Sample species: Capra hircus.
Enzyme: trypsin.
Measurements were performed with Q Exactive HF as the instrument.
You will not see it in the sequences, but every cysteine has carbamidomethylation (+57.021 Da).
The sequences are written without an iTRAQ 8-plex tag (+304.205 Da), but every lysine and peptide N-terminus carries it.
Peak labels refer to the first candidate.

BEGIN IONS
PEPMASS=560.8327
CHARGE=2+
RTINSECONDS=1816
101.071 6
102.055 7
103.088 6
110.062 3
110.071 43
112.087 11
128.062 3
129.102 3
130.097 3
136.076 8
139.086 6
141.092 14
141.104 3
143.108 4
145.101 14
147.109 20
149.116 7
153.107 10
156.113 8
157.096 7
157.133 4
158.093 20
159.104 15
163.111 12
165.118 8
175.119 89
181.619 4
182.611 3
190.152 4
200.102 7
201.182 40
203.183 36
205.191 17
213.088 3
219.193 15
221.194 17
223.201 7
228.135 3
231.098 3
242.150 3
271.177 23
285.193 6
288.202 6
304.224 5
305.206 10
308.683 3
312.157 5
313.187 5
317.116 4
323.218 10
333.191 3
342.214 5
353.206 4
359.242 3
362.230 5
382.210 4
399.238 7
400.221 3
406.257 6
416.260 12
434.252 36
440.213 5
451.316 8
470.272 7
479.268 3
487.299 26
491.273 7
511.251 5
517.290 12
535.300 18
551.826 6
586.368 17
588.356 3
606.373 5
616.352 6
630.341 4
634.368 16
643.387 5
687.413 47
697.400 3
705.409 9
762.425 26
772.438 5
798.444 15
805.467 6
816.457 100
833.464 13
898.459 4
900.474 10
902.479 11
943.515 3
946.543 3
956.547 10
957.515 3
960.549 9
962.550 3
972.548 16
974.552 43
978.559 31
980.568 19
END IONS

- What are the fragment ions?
  * 175.12 = y(1)
* 687.41 = y(7)
* 434.25 = b(1)
* 762.43 = b(5)
* 487.30 = y(5)
* 271.18 = y(2)-NH3
* 158.09 = y(1)-NH3
* 535.30 = b(2)
* 586.37 = y(6)
* 634.37 = b(3)
* 833.46 = b(6)
* 416.26 = y(4)
* 517.29 = b(2)-H2O
* 112.09 = immonium R-NH3
* 705.41 = b(4)
* 399.24 = y(4)-NH3
* 102.06 = immonium E
* 470.27 = y(5)-NH3
* 200.10 = int. AGA
* 406.26 = a(1)
* 288.20 = y(2)
* 805.47 = a(6)
* 551.83 = parent-H2O++
* 616.35 = b(3)-H2O
* 313.19 = int. AGAL
* 342.21 = y(3)-NH3
* 606.37 = a(3)
* 242.15 = int. GAL
* 946.54 = b(7)
* 228.14 = int. VAG
* 359.24 = y(3)

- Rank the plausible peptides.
  ETVAGALR
Confidence in the match: confident

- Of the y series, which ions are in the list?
  y1, y2, y3, y4, y5, y6 and y7.

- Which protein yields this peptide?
  CD2 antigen cytoplasmic tail-binding protein 2 (CD2BP2, A0A8C2SAP3), residues 188 to 195.

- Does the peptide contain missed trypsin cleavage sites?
  Missed sites: 0.

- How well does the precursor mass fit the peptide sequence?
  Computed m/z 560.8350, giving -4.1 ppm error.